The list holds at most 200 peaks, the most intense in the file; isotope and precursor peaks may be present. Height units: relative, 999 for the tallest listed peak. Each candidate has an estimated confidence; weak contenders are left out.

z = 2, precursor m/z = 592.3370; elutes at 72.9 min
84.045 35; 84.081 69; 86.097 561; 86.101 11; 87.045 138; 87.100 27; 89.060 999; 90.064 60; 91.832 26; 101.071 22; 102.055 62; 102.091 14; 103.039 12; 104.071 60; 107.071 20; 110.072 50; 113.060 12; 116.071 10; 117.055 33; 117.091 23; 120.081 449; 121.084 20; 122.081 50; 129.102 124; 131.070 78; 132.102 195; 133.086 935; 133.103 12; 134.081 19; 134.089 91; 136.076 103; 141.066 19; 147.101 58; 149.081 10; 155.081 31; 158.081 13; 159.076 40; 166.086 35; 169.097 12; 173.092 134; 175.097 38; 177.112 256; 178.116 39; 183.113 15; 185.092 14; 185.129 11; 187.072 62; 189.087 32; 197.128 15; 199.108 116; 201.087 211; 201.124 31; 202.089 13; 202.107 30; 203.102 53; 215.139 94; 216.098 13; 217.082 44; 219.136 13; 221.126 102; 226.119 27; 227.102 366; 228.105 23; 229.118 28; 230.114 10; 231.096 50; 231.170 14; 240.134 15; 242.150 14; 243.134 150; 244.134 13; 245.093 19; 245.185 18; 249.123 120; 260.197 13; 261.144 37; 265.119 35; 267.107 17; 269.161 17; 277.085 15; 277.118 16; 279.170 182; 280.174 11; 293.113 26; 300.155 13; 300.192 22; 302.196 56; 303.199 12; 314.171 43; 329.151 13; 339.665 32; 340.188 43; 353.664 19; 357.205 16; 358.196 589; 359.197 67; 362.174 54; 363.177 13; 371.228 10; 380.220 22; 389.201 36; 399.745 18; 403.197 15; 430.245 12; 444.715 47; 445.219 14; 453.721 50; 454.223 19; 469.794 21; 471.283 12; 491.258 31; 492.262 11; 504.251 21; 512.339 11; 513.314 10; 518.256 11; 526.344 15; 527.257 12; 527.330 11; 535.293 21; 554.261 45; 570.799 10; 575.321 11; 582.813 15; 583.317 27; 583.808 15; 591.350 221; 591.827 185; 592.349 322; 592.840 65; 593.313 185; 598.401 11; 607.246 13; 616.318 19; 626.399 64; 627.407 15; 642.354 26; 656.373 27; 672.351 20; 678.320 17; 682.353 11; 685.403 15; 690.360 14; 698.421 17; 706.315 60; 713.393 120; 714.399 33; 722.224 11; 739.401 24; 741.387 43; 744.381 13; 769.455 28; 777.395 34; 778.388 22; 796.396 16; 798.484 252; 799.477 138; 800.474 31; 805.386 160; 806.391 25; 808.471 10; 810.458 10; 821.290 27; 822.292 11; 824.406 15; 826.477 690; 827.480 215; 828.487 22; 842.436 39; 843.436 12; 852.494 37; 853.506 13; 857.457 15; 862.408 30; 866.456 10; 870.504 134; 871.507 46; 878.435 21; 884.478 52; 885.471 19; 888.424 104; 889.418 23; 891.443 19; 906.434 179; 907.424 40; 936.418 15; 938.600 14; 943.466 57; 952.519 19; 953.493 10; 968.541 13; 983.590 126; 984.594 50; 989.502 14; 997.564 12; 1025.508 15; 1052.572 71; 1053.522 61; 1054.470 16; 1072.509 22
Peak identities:
* 132.102 = y1
* 261.144 = y2
* 358.196 = y3
* 471.283 = y4
* 698.421 = y6
* 870.504 = y8
* 983.590 = y9
* 201.087 = b2
* 314.171 = b3
* 642.354 = b6
* 713.393 = b7
* 826.477 = b8
* 1052.572 = b10
* 243.134 = y2-H2O
* 340.188 = y3-H2O
* 852.494 = y8-H2O
* 808.471 = b8-H2O
* 173.092 = a2
* 685.403 = a7
* 798.484 = a8
* 84.045 = immonium E-H2O
* 86.097 = immonium L/I
* 102.055 = immonium E
* 87.100 = immonium L/I M+1
* 202.089 = b2 M+1
* 359.197 = y3 M+1
* 714.399 = b7 M+1
* 827.480 = b8 M+1
* 828.487 = b8 M+2
* 871.507 = y8 M+1
* 984.594 = y9 M+1
Candidate peptides:
1. AELATRAIPEL (medium, 70%)
2. AELATRALPEL (very low, 30%)

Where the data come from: The origin of the sample is Homo sapiens. Recorded for this sample: strain: HMy2.C1R transfected with HLA-B*40:02; material: B lymphoblastoid cells; extract: HLA class I-bound peptides (W6/32 immunoaffinity, acid elution). Take into account that no protease digestion was applied to these peptides. The spectra come from Q Exactive, and fragmentation was by HCD.